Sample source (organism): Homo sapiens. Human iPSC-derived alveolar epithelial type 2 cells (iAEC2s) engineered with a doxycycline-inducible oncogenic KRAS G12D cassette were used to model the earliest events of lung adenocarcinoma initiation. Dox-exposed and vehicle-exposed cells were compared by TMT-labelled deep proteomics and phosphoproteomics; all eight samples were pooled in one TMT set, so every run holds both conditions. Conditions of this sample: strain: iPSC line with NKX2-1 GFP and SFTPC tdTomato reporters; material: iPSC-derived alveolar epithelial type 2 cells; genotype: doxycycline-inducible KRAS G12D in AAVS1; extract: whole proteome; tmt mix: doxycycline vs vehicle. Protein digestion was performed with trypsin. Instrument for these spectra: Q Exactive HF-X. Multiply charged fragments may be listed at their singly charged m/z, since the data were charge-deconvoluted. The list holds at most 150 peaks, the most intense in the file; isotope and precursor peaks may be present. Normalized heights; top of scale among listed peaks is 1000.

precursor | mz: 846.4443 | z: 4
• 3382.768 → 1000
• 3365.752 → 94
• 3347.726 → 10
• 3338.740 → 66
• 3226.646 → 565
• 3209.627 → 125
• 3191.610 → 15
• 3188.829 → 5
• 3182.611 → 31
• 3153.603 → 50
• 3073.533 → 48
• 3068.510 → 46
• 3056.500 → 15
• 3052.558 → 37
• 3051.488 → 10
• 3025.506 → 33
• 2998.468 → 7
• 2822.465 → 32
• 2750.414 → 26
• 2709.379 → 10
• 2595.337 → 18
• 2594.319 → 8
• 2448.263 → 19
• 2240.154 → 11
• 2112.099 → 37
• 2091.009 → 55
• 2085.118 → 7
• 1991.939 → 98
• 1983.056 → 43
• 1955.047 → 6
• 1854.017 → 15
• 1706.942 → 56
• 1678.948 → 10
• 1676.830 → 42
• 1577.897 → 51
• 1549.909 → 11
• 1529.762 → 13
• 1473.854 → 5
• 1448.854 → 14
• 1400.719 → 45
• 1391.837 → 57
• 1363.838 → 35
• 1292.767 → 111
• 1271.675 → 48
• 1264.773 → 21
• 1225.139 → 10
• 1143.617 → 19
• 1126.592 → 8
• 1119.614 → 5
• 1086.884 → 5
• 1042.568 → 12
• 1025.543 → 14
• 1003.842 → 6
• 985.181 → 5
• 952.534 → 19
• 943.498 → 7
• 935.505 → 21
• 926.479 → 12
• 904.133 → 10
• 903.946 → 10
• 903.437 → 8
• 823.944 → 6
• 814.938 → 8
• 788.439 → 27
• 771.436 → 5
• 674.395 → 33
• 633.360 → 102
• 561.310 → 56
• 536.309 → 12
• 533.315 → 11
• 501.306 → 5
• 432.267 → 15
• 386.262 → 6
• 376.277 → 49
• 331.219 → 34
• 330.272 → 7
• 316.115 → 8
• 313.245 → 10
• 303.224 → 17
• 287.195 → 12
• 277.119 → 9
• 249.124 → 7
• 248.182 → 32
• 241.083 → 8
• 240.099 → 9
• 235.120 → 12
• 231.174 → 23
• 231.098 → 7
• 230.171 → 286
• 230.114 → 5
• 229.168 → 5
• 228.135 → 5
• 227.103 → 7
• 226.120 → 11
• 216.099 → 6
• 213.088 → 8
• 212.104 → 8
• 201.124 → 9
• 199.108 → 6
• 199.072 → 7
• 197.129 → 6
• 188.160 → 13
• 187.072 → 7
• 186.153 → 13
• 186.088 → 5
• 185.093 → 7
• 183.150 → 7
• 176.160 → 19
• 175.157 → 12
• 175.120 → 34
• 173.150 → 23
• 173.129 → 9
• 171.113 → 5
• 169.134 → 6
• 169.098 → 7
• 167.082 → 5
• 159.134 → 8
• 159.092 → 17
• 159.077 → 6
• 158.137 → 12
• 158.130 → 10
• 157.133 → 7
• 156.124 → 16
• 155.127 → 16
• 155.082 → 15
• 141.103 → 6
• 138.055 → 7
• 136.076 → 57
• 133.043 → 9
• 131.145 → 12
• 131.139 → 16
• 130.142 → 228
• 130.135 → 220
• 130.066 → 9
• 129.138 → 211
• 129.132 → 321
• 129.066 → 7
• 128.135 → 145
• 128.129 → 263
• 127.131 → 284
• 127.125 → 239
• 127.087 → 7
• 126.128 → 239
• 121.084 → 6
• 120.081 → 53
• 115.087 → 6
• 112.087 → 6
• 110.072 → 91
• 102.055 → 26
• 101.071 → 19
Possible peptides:
1. (+229.16)-TTEINFK(+229.16)VGEEFEEQTVD(-18.01)GRPC(+57.02)K(+229.16), 85%
Mods: a TMT 6/10/11-plex tag on the N-terminus, a TMT 6/10/11-plex tag on K7, dehydration on D18, carbamidomethylation on C22 and a TMT 6/10/11-plex tag on K23; Formula: C140[13C]12H239N34[15N]3O47S; Matched intensity: 73%; Species: Homo sapiens; Measured neutral mass: 3381.748 Da
Peak assignments:
- 101.071: imm Q
- 102.055: imm E
- 112.087: imm R-NH3
- 120.081: imm F
- 121.084: imm F+i
- 126.128: reporter ion
- 127.125: reporter ion
- 127.131: reporter ion
- 128.129: reporter ion
- 128.135: reporter ion
- 129.132: reporter ion
- 129.138: reporter ion
- 130.135: reporter ion
- 130.142: reporter ion
- 131.139: reporter ion
- 131.145: reporter ion
- 133.043: imm C(cam)
- 230.171: cleaved tag
- 231.174: cleaved tag+i
- 303.224: a1
- 316.115: int GEE
- 331.219: b1
- 376.277: y1
- 432.267: b2
- 533.315: a3
- 536.309: y2
- 561.310: b3
- 633.360: y3
- 674.395: b4
- 788.439: b5
- 903.437: y13²⁺
- 903.946: y13²⁺+i
- 926.479: y6-NH3
- 935.505: b6
- 943.498: y6
- 1025.543: y7-NH3
- 1042.568: y7
- 1126.592: y8-NH3
- 1143.617: y8
- 1264.773: a7
- 1271.675: y9
- 1292.767: b7
- 1363.838: a8
- 1391.837: b8
- 1400.719: y10
- 1448.854: b9
- 1529.762: y11
- 1549.909: a10
- 1577.897: b10
- 1676.830: y12
- 1678.948: a11
- 1706.942: b11
- 1854.017: b12
- 1955.047: a13
- 1983.056: b13
- 1991.939: y15
- 2091.009: y16
- 2112.099: b14
- 2240.154: b15
- 2448.263: y17
- 2594.319: b19
- 2595.337: y18
- 2709.379: y19
- 2750.414: b20
- 2822.465: y20
- 3052.558: y22
- 3382.768: prec